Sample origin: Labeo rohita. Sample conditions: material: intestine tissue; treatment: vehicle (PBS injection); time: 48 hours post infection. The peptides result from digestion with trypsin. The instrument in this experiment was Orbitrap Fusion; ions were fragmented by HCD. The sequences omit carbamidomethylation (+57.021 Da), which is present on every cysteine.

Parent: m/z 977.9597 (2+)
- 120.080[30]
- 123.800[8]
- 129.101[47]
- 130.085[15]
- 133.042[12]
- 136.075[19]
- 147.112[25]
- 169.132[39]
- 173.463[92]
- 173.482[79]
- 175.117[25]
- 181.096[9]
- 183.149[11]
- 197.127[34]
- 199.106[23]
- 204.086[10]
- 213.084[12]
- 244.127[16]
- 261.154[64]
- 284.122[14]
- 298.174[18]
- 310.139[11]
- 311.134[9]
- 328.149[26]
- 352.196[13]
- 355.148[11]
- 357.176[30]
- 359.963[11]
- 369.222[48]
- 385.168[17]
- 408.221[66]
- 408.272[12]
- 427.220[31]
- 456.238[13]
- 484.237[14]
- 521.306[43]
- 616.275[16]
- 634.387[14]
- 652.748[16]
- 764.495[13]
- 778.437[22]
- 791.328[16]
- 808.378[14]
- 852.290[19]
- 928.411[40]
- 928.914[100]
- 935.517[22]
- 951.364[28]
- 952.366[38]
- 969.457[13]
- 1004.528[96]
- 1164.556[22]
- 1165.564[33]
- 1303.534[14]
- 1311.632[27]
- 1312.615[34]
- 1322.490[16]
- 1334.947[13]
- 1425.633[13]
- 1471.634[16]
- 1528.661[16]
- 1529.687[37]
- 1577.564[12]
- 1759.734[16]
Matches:
1. VPTEGCFCPEGSLLFNK	confident
Modifications: only the fixed ones
Elemental formula: C86H131N21O27S2
Theoretical neutral mass: 1953.8965 Da
Mass error: +4.3 ppm
Cleavages seen: 14 of 16
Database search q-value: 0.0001
From protein: Mucin-2 (H4Q32_018639, A0ABQ8LCS0)
Residues: 2036-2052
Protein's organism: Labeo rohita
Order not shown by the fragments: P9-E10, G11-S12
Peak assignments:
ion	m/z
y1	147.112
y2	261.154
y3	408.221
y4	521.306
y5	634.387
y7	778.437
y9	1004.528
y10	1164.556
y11	1311.632
y13	1528.661
y16^2+	928.411
b2	197.127
b3	298.174
b4	427.220
b5	484.237
b7	791.328
b8	951.364
y1-H2O	129.101
y1-NH3	130.085
y2-NH3	244.127
a2	169.132
a5	456.238
internal-PT-H2O	181.096
internal-PT	199.106
internal-PEG	284.122
internal-PTE-H2O	310.139
internal-PTE	328.149
internal-PTEG	385.168
immonium F	120.080
immonium C(cam)	133.042